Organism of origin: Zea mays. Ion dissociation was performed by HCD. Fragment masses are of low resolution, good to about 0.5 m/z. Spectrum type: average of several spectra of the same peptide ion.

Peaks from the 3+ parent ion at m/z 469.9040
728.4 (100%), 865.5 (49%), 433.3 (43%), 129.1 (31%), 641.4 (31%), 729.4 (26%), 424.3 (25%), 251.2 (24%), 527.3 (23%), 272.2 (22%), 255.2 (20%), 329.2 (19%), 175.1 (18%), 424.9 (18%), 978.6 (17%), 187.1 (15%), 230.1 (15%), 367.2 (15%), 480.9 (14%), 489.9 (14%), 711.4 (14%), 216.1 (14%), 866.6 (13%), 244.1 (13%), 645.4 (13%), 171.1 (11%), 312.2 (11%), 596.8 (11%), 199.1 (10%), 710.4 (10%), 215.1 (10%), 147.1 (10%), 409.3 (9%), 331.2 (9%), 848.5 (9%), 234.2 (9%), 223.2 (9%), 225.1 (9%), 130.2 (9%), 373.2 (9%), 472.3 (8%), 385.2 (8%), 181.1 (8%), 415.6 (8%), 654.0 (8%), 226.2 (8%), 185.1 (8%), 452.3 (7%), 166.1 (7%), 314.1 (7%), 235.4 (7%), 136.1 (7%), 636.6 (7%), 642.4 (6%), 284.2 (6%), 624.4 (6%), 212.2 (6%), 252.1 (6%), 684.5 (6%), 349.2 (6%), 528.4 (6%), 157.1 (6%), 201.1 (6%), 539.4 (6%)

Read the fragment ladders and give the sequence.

A precursor at m/z 469.9040 with charge 3+ means a neutral mass of 1406.690 Da.

y-ion ladder, read starting at the C-terminus, from H2O plus a proton (19.018):
y1 175.1: +156.1 = R
y2 272.2: +97.1 = P
y3 373.2: +101.0 = T
y5 527.3: +154.1 = tentatively G + P, order unknown
y6 641.4: +114.1 = N
y7 728.4: +87.0 = S
y8 865.5: +137.1 = H
y9 978.6: +113.1 = L/I
From the final y ion to the whole peptide (MH+): 429.1 = residues left unassigned

b ladder, starting at 1.007 for a proton, read from the N-terminus:
b2 216.1: +215.1 = tentatively K/Q + S, or N + T, order unknown
b3 331.2: +115.1 = D

Joining the ladders at b 331.2 and y 978.6: 98.9 = V

These steps get as far as <gap 215.1>DVLHSN<gap 154.1>TPR, leaving the gaps open. L stands for leucine or isoleucine, which have the same mass.

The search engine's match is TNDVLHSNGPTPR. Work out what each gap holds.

TN accounts for the 215.1 gap (calc. 215.091).
GP accounts for the 154.1 gap (calc. 154.074).
The peptide's calculated mass is 1406.690 Da.

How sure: high
Fragment annotation: y1 +R 175.1; y2 +P 272.2; y3 +T 373.2; y5 +GP 527.3; y6 +N 641.4; y7 +S 728.4; y8 +H 865.5; y8++ 433.3; y9 +L 978.6; y9++ 489.9; y10++ +V 539.4; y11++ +D 596.8; y12++ +N 654.0; b2 +TN 216.1; b3 +D 331.2; y2-NH3 255.2; y4-H2O 452.3; y6-NH3 624.4; y6-H2O++ 312.2; y7-H2O 710.4; y7-NH3 711.4; y8-H2O++ 424.3; y9-H2O++ 480.9; b2-NH3 199.1; b3-NH3 314.1; y5 M+1 528.4; y6 M+1 642.4; y7 M+1 729.4; y8 M+1 866.6